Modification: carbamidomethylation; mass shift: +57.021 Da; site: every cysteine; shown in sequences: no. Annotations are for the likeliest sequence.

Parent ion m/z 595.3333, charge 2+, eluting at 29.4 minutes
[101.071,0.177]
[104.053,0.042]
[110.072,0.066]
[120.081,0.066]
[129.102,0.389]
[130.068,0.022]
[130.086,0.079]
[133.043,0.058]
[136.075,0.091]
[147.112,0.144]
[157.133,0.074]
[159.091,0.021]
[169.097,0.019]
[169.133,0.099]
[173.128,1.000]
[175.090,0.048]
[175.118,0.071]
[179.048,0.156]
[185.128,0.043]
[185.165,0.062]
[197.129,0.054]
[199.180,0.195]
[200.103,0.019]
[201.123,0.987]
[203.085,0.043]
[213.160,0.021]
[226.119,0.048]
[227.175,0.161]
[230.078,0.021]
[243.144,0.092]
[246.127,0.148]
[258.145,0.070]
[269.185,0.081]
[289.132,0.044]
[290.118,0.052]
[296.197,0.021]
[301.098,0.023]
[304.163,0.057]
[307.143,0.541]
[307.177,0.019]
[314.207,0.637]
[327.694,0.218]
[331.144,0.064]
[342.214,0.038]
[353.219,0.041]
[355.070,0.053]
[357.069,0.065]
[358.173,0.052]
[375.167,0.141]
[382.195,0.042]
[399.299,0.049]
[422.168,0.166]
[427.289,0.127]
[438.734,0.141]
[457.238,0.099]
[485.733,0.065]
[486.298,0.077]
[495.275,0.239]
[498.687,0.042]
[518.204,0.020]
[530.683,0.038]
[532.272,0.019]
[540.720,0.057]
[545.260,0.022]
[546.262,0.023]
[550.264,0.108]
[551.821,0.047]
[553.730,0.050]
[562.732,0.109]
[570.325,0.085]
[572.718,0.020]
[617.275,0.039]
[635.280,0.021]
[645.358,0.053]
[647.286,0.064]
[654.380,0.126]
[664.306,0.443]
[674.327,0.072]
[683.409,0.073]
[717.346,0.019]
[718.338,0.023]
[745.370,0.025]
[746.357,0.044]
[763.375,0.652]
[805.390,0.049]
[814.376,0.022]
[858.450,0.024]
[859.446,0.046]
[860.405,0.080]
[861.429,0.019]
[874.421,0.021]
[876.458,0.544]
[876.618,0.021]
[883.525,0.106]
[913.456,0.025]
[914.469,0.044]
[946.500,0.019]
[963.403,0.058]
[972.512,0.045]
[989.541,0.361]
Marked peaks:
173.128: a2
201.123: b2
763.375: y6
314.207: b3
876.458: y7
307.143: y2
664.306: y5
129.102: y1-H2O
989.541: y8
495.275: y8²⁺
199.180: int LL-CO
422.168: y3
227.175: int LL
147.112: y1
438.734: y7²⁺
427.289: b4
550.264: y4
883.525: b8
457.238: int VNKD
243.144: int NK
130.086: y1-NH3
647.286: y5-NH3
185.165: int LV-CO
133.043: imm(C(cam))
358.173: int NKD
290.118: y2-NH3
399.299: a4
551.821: y9²⁺
972.512: y8-NH3
289.132: y2-H2O
382.195: y6²⁺
342.214: int VNK
745.370: y6-H2O
858.450: y7-H2O
213.160: int LV
296.197: b3-H2O
518.204: int NKDC
Top hit: SLLLVNKDCK
Certainty: very strong, 99%
Chemical formula: C51H92N14O16S; Precursor mass error: -1.3 ppm; Source protein: Cilia- and flagella-associated protein 65 (CFAP65, Q6ZU64); Species: Homo sapiens; Observed mass: 1188.652 Da; Residues the ladder does not order: none

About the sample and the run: The sample was sourced from Homo sapiens. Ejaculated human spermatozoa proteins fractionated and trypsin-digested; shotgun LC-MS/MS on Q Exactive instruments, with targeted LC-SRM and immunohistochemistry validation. Conditions of this sample: material: ejaculated spermatozoa. Protease for the digest: trypsin. MS2 fragmentation method: HCD.